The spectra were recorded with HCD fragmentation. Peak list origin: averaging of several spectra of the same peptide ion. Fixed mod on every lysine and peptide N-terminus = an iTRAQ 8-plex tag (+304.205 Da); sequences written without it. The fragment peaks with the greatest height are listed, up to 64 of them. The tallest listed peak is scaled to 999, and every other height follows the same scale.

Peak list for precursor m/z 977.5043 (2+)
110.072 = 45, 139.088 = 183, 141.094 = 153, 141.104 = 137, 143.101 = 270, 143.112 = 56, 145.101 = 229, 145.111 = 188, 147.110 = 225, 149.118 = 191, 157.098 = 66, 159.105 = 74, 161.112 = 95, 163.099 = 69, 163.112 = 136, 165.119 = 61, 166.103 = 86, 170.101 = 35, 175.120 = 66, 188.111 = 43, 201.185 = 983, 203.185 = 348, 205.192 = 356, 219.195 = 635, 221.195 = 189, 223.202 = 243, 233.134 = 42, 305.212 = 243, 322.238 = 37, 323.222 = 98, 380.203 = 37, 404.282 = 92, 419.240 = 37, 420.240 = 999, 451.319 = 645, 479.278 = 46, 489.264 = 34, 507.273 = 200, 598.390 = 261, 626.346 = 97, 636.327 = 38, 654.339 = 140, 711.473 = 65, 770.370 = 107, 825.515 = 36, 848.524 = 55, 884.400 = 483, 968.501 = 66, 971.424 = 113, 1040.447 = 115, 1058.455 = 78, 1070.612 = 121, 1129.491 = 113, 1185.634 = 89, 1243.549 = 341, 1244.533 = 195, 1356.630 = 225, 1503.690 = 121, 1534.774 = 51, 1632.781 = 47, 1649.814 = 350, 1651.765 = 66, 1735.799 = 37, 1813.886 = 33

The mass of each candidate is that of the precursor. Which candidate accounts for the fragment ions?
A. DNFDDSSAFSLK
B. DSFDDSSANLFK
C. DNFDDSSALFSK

Selected: B, DSFDDSSANLFK. Compare the matched b and y ions: 4 for A, 17 for B and 4 for C.

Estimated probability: 99%
Peak annotations:
420.24 b1
451.32 y1
884.40 b5
1243.55 b9
598.39 y2
305.21 whole tag
1356.63 b10
507.27 b2
1244.53 b9+i
654.34 b3
1503.69 b11
1070.61 y7
1040.45 b7-H2O
971.42 b6
1129.49 b8
626.35 a3
1185.63 y8
1058.46 b7
968.50 parent-H2O(2+)
711.47 y3
1534.77 y11
479.28 a2
636.33 b3-H2O
825.52 y4
489.26 b2-H2O